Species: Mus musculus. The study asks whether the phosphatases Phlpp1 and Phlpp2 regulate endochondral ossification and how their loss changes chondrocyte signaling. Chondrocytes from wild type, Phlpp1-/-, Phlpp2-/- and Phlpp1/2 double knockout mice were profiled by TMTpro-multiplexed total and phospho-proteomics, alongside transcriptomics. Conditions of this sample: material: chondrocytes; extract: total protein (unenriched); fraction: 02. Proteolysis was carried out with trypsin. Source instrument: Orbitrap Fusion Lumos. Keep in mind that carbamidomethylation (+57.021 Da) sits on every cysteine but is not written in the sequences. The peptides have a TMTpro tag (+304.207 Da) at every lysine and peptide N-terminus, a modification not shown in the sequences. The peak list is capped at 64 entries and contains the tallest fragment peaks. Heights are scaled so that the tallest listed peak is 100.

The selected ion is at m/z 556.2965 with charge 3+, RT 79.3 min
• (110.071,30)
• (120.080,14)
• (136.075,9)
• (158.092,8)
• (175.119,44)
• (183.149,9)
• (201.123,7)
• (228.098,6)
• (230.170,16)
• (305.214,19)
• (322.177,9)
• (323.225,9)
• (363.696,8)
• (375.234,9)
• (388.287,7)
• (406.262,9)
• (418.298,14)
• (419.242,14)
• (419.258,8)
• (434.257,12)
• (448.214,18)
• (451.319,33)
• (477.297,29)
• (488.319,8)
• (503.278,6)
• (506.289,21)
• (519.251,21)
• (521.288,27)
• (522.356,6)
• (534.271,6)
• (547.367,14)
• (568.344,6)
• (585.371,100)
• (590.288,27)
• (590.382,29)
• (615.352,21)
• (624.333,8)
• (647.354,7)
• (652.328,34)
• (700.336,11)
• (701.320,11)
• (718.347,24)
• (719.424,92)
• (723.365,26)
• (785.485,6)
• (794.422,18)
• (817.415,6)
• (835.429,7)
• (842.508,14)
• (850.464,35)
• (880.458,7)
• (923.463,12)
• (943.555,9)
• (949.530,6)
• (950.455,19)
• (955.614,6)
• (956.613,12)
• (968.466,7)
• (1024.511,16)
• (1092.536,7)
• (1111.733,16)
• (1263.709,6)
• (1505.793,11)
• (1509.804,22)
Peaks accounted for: y1 = 175.119, y4 = 448.214, y5 = 519.251, y6 = 590.288, y7 = 718.347, y8 = 817.415, b1 = 406.262, b2 = 477.297, b3 = 590.382, b4 = 719.424, b5 = 850.464, b6 = 949.530, y1-NH3 = 158.092, y7-H2O = 700.336, y7-NH3 = 701.320, intact tag = 305.214
Peptide: TALEMVQAAGTDR (0.99)
Modified residues: only the fixed ones
Monoisotopic mass: 1665.8681 Da
Mass error: -0.2 ppm
Explained intensity: 36%
Bond coverage: 10 of 12
Observed mass: 1665.868 Da
Apparently also in the isolation window: ESMATGSIPITVR/3 at m/z 555.98, with y3 = 375.234, y4 = 488.319, b2 = 521.288, y5 = 585.371, b3 = 652.328, b4 = 723.365, y7 = 785.485, y8 = 842.508, y9 = 943.555, b7 = 968.466